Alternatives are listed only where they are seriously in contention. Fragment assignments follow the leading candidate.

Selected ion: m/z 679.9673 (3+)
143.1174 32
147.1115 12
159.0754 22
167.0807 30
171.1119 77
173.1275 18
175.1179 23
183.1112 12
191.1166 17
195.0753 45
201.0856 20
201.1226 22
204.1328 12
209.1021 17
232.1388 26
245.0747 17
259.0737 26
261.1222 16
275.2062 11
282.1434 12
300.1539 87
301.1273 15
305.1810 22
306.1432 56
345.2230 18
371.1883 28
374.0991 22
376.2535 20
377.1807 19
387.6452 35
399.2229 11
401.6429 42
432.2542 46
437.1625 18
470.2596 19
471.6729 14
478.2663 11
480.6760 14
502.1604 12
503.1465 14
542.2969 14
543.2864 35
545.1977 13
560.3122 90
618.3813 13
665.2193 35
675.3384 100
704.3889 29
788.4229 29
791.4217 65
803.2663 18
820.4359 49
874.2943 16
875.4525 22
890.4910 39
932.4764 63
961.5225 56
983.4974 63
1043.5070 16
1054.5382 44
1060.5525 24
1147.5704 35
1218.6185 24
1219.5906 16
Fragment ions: 143.1174 -> internal LG-CO, 159.0754 -> internal AS, 171.1119 -> internal LG, 173.1275 -> internal SL-CO, 175.1179 -> y1, 183.1112 -> internal SL-H2O, 201.1226 -> internal SL, 209.1021 -> internal HA, 232.1388 -> y2, 245.0747 -> internal DE, 259.0737 -> b2-NH3, 301.1273 -> internal YH, 345.2230 -> y3, 374.0991 -> b3-NH3, 401.6429 -> b6-H2O^2, 432.2542 -> y4, 437.1625 -> b7-H2O^2, 480.6760 -> b8-H2O^2, 502.1604 -> b4-H2O, 503.1465 -> b4-NH3, 542.2969 -> y5-H2O, 543.2864 -> y5-NH3, 545.1977 -> b9-NH3^2, 560.3122 -> y5, 665.2193 -> b5-H2O, 675.3384 -> y6, 788.4229 -> y7, 803.2663 -> b6-NH3, 874.2943 -> b7-NH3, 875.4525 -> y8, 932.4764 -> y9, 1043.5070 -> y10-NH3, 1147.5704 -> y11
Putative peptide: QM[Oxidation]DEYHASQGSLDQSLGR (firm, 99%)
Modified residues: oxidation on M2
Formula: C82H128N26O33S
Precursor error: -2.8 ppm
Intensity explained: 52%
Bonds covered: 10 of 17
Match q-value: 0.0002
Observed mass: 2036.880 Da

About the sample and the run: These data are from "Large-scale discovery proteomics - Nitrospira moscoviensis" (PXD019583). The material is from Nitrospira moscoviensis. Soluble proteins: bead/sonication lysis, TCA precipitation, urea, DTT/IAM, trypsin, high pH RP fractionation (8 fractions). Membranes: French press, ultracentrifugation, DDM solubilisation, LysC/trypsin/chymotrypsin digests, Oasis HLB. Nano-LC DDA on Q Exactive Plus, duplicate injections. Recorded for this sample: run type: fraction series; strain: M-1; genome: NZ_CP011801.1; material: cells; medium: NOB mineral salts medium with nitrite; setting: membrane bioreactor, steady state; extract: soluble protein fraction, high pH reversed-phase fractionated; fraction: high pH fraction 3. Enzymatic digestion was performed using trypsin.